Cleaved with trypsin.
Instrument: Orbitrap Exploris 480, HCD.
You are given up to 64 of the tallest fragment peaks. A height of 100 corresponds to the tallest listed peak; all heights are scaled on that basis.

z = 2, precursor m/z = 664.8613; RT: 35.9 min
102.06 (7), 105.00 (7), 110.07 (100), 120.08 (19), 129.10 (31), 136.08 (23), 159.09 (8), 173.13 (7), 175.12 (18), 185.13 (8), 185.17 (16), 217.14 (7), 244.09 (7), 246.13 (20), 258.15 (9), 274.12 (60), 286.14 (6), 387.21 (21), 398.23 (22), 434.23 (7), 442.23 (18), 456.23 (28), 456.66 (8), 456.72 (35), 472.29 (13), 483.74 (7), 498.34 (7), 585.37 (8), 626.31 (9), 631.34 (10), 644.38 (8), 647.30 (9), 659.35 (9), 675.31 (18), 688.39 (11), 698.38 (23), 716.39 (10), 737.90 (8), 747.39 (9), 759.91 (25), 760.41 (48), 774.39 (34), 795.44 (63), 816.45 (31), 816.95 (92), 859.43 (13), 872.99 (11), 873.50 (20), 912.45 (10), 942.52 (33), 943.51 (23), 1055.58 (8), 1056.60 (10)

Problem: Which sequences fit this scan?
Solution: SWIFPPEPSLR [99%]

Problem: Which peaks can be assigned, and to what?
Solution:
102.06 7 immonium E
105.00 7 ?
110.07 100 ?
120.08 19 immonium F
129.10 31 ?
136.08 23 ?
159.09 8 immonium W
173.13 7 ?
175.12 18 y1+
185.13 8 ?
185.17 16 ?
217.14 7 ?
244.09 7 ?
246.13 20 a2+
258.15 9 ?
274.12 60 b2+
286.14 6 ?
387.21 21 b3+
398.23 22 y7++
434.23 7 ?
442.23 18 ?
456.23 28 ?
456.66 8 ?
456.72 35 ?
472.29 13 y4+
483.74 7 ?
498.34 7 ?
585.37 8 ?
626.31 9 ?
631.34 10 ?
644.38 8 ?
647.30 9 ?
659.35 9 ?
675.31 18 ?
688.39 11 ?
698.38 23 y6+
716.39 10 ?
737.90 8 ?
747.39 9 ?
759.91 25 ?
760.41 48 ?
774.39 34 ?
795.44 63 y7+
816.45 31 ?
816.95 92 ?
859.43 13 ?
872.99 11 ?
873.50 20 ?
912.45 10 ?
942.52 33 y8+
943.51 23 ?
1055.58 8 y9+
1056.60 10 ?

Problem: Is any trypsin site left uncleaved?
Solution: Count: 0.

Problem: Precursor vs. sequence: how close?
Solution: Expected m/z 664.8535; deviation +11.7 ppm.

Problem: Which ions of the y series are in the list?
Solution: y1, y4, y6, y7, y8 and y9.